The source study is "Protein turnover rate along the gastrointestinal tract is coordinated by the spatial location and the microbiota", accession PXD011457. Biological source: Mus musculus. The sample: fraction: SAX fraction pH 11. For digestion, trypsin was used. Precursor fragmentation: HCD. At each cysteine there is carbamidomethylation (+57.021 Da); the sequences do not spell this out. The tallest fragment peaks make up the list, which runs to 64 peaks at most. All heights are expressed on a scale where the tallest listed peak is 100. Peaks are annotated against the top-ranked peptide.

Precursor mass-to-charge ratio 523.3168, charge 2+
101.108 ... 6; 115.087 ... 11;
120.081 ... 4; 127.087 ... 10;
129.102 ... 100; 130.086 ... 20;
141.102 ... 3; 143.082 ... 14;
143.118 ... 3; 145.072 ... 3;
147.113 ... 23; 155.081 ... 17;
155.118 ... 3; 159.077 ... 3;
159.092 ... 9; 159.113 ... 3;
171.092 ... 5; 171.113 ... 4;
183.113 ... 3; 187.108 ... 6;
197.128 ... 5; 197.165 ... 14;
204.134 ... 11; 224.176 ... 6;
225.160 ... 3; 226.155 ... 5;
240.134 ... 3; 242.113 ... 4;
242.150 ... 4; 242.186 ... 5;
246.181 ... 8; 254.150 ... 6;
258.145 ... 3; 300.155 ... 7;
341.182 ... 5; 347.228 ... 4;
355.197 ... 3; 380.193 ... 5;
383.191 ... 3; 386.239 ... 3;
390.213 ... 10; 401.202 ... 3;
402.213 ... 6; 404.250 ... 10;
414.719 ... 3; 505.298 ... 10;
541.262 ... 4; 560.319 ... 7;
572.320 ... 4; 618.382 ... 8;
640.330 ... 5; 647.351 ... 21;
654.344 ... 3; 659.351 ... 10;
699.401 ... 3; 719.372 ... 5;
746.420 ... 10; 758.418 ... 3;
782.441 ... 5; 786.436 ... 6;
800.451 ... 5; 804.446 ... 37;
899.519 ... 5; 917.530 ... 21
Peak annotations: 101.108 (a1), 129.102 (y1-H2O), 130.086 (y1-NH3), 147.113 (y1), 224.176 (b2-H2O), 225.160 (b2-NH3), 240.134 (internal-GTV-H2O), 242.186 (b2), 246.181 (y2), 258.145 (internal-GTV), 300.155 (internal-LGE), 347.228 (y3), 386.239 (y4-H2O), 401.202 (internal-GELT), 404.250 (y4), 505.298 (y5), 618.382 (y6), 699.401 (b7), 782.441 (b8-H2O), 786.436 (y8-H2O), 800.451 (b8), 804.446 (y8), 899.519 (b9), 917.530 (y9)
Assignment: KLGELTGTVK
Assignment confidence: 0.99
Runners-up: none
Modifications: none; Theoretical neutral mass: 1044.6179 Da; Precursor error: +1.1 ppm; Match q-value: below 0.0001; Species: Mus musculus; Residues the ladder does not order: G3-E4